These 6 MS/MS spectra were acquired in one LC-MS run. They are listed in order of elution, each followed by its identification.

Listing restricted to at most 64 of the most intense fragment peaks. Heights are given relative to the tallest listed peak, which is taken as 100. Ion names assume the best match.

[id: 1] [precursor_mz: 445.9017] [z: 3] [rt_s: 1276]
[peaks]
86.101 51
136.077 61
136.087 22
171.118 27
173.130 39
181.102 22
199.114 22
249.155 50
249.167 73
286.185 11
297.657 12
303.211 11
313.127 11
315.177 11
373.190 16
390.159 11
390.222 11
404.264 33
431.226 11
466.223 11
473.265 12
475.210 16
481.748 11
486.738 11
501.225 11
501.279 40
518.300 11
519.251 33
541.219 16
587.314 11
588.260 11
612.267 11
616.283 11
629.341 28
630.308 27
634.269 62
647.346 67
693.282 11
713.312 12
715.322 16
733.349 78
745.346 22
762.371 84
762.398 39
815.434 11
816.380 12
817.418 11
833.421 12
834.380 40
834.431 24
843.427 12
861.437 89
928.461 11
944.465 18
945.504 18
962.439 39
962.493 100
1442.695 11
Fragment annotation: 303.211 -> y2 +RK | 404.264 -> y3 +T | 518.300 -> y4 +N | 647.346 -> y5 +E | 762.371 -> y6 +D | 861.437 -> y7 +V | 431.226 -> y7^2 | 962.493 -> y8 +T | 481.748 -> y8^2 | 286.185 -> y2-NH3 | 501.279 -> y4-NH3 | 629.341 -> y5-H2O | 315.177 -> y5-H2O^2 | 745.346 -> y6-NH3 | 843.427 -> y7-H2O | 944.465 -> y8-H2O | 249.155 -> a2 | 136.077 -> imm(Y)
Peptide call: IYPTVDENTRK, high, 99%
Mods: none; Share of listed intensity explained: 42%; Cleavages seen: 7 of 10; Observed mass: 1334.683 Da; Residues whose order the peaks leave open: I1-P3, R10-K11

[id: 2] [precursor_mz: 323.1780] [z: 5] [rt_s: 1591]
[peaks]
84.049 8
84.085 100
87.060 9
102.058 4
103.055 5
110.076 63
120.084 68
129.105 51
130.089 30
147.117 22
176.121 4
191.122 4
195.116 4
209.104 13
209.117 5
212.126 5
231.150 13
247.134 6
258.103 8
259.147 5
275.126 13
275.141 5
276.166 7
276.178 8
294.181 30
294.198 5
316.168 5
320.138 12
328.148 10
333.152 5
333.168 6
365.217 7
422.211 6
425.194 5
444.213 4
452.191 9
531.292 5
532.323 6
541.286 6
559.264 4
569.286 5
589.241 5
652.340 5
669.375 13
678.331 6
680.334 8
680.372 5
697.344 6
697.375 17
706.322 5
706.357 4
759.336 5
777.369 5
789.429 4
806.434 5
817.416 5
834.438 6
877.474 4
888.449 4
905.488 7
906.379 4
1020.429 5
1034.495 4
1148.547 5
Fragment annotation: 294.181 -> y2 +FK | 365.217 -> y3 +A | 276.166 -> b2 +KF | 697.375 -> b6 | 834.438 -> b7 +H | 905.488 -> b8 +A | 1148.547 -> b10 +EN | 259.147 -> b2-NH3 | 316.168 -> b3-NH3 | 817.416 -> b7-NH3 | 888.449 -> b8-NH3 | 806.434 -> a7 | 877.474 -> a8
Peptide call: KFGQVHHAENVAFK, fairly high, 90%
Mods: none; Share of listed intensity explained: 15%; Cleavages seen: 7 of 13; Observed mass: 1610.854 Da; Residues whose order the peaks leave open: K1-F2, G3-H6, E9-N10, F13-K14

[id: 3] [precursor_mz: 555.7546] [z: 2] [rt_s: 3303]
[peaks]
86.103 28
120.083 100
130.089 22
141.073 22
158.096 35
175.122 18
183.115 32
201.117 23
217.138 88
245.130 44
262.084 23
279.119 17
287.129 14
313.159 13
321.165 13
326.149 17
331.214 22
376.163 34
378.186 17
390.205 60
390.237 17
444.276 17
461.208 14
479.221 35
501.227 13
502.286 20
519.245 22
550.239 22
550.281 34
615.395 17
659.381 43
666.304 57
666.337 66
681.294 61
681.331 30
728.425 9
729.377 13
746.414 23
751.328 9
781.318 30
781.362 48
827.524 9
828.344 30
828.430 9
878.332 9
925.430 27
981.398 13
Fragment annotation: 378.186 -> y3 +C(cam)AK | 479.221 -> y4 +T | 681.294 -> y6 +MA | 925.430 -> y8 +PF | 120.083 -> imm(F)
Peptide call: NAPFMATC(cam)AK, fairly high, 90%
Mods: carbamidomethylation on C8; Share of listed intensity explained: 18%; Cleavages seen: 4 of 9; Observed mass: 1109.495 Da; Residues whose order the peaks leave open: N1-A2, P3-F4, M5-A6, C8-K10

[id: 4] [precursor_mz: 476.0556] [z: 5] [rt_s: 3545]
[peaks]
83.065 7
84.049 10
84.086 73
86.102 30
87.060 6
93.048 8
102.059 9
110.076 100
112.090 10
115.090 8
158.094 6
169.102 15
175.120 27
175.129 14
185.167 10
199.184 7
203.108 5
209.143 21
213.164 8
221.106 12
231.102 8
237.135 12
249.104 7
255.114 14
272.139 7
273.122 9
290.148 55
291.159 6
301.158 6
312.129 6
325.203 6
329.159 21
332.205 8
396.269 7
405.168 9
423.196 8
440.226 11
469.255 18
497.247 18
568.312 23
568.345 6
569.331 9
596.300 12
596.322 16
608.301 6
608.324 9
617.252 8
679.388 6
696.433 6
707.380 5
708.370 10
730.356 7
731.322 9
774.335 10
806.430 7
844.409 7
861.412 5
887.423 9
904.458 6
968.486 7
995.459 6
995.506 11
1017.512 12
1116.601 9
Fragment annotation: 175.120 -> y1 +R | 290.148 -> y2 +D | 405.168 -> y3 +D | 904.458 -> y7 | 1017.512 -> y8 +I | 1116.601 -> y9 +V | 608.324 -> y16^3 | 469.255 -> b9^2 | 158.094 -> y1-NH3 | 272.139 -> y2-H2O | 273.122 -> y2-NH3 | 774.335 -> y6-NH3 | 887.423 -> y7-NH3 | 440.226 -> b4-NH3 | 707.380 -> b7-NH3 | 329.159 -> GDR internal
Peptide call: KGDRPAVVNGEHVIITERDDR, fairly high, 90%
Mods: none; Share of listed intensity explained: 26%; Cleavages seen: 8 of 20; Observed mass: 2375.242 Da; Residues whose order the peaks leave open: K1-P5, A6-N9, G10-H12, I15-R18

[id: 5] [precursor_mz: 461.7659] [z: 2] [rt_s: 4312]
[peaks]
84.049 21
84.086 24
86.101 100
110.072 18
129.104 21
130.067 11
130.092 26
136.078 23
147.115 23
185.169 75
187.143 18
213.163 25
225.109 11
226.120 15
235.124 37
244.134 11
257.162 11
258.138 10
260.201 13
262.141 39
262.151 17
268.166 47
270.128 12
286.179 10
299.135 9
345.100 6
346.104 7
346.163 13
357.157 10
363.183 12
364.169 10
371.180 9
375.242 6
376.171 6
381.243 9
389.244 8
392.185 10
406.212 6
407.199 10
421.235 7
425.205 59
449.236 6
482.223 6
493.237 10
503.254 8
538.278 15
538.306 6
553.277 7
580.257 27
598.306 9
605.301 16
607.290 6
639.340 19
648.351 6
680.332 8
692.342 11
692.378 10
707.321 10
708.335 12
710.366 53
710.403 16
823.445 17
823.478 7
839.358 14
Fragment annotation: 147.115 -> y1 +K | 262.141 -> y2 +D | 425.205 -> y3 +Y | 538.278 -> y4 +L | 639.340 -> y5 +T | 710.366 -> y6 +A | 823.445 -> y7 +L | 213.163 -> b2 +VL | 129.104 -> y1-H2O | 244.134 -> y2-H2O | 407.199 -> y3-H2O | 268.166 -> LAT-H2O internal | 286.179 -> LAT internal | 392.185 -> LYD internal | 136.078 -> imm(Y)
Peptide call: VLATLYDK, high, 99%
Mods: none; Share of listed intensity explained: 34%; Cleavages seen: 7 of 7; Observed mass: 921.517 Da; Residues whose order the peaks leave open: none

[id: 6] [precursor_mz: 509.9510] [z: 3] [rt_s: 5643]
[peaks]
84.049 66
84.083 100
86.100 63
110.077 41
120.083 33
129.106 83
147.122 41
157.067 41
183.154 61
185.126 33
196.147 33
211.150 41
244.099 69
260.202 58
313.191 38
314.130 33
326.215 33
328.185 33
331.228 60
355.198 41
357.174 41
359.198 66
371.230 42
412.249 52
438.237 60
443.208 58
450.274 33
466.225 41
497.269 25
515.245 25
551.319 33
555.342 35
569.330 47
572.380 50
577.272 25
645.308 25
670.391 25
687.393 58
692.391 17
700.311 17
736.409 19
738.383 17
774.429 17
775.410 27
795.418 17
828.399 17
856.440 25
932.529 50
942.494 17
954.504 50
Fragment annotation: 331.228 -> y3 +ALK | 572.380 -> y5 +QL | 687.393 -> y6 +D | 774.429 -> y7 +S | 359.198 -> b3 +KET | 569.330 -> b5 +PL | 555.342 -> y5-NH3 | 942.494 -> y9-NH3 | 438.237 -> b4-H2O | 551.319 -> b5-H2O | 736.409 -> b7-H2O | 357.174 -> DQL internal
Peptide call: KETPLNASDQLALK, fairly high, 90%
Mods: none; Share of listed intensity explained: 25%; Cleavages seen: 6 of 13; Observed mass: 1526.831 Da; Residues whose order the peaks leave open: K1-T3, P4-L5, N6-A7, Q10-L11, A12-K14

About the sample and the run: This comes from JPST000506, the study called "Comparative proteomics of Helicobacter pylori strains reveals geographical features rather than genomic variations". The sample: organism: Helicobacter pylori. Proteins were proteolysed with trypsin.